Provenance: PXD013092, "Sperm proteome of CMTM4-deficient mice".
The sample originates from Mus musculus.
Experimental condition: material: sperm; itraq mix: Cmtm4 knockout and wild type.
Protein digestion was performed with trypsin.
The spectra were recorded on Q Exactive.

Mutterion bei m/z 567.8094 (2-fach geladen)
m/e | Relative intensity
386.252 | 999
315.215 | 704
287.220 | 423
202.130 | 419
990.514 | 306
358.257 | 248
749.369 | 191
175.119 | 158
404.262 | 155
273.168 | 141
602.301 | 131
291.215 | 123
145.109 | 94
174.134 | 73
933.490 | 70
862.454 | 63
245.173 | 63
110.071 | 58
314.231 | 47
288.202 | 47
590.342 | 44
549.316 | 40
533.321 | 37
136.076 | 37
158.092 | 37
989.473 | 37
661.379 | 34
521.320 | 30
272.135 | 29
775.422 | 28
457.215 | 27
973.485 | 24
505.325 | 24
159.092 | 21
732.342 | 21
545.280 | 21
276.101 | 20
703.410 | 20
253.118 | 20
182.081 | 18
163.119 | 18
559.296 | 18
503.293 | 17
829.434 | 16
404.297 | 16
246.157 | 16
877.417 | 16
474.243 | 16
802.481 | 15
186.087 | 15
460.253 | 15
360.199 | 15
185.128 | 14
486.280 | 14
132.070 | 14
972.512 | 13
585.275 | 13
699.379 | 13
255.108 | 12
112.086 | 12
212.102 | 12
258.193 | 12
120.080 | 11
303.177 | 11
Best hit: (+144.10)-GALFGANANR, probability 0.99
Chemical formula: C46[13C]3H79N16[15N]O14; Mass error: -1.8 ppm; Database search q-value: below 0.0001; Observed mass: 1133.604 Da; Order not fixed by the main ion series: A8-N9
Labelled peaks:
112.086 → R-17 immonium
120.080 → F immonium
145.109 → intact tag
158.092 → y1-17
174.134 → a1
175.119 → y1
185.128 → int(AL)
186.087 → int(AN)
202.130 → b1
245.173 → a2
272.135 → y2-17
273.168 → b2
358.257 → a3
360.199 → y3
386.252 → b3
457.215 → y4-17
474.243 → y4
505.325 → a4
533.321 → b4
545.280 → y5
559.296 → precursor-17^2+
585.275 → y6-17
590.342 → b5
602.301 → y6
661.379 → b6
732.342 → y7-17
749.369 → y7
775.422 → b7
829.434 → b8-17
862.454 → y8
933.490 → y9